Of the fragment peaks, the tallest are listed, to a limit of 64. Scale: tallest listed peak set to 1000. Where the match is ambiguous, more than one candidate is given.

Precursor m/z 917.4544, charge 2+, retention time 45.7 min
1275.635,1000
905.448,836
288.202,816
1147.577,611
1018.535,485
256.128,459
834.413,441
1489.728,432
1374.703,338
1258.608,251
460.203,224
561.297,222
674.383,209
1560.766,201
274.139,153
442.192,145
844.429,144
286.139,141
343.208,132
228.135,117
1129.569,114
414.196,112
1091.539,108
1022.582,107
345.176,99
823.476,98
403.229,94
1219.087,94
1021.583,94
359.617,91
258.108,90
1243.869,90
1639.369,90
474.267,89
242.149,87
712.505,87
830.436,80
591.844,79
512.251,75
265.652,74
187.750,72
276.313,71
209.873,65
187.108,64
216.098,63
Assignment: SSVADVQELAC[Carbamidomethyl]LSADIR
Conf.: 99%
Next best: none in contention
Modifications: carbamidomethylation on C11
Error: +0.2 ppm
Intensity explained: 81%
Backbone bonds with an ion: 13 of 16
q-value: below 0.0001
Taxon: Chaetomium thermophilum
Order taken from the database: S1-V3, I16-R17
Labelled peaks: 187.108 (internal-SV); 228.135 (internal-VQ); 256.128 (b3-H2O); 258.108 (internal-QE); 274.139 (b3); 286.139 (internal-VAD); 288.202 (y2); 345.176 (b4); 403.229 (y3); 414.196 (internal-ADVQ); 442.192 (b5-H2O); 460.203 (b5); 474.267 (y4); 561.297 (y5); 674.383 (y6); 834.413 (y7); 905.448 (y8); 1018.535 (y9); 1129.569 (y10-H2O); 1147.577 (y10); 1258.608 (y11-NH3); 1275.635 (y11); 1374.703 (y12); 1489.728 (y13); 1560.766 (y14)

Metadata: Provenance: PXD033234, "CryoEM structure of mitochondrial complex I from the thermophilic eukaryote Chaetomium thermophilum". The sample originates from Thermochaetoides thermophila. Recorded for this sample: material: purified mitochondrial complex I. Protease used: trypsin. The measurements used Orbitrap Fusion Lumos as the mass spectrometer and HCD for fragmentation.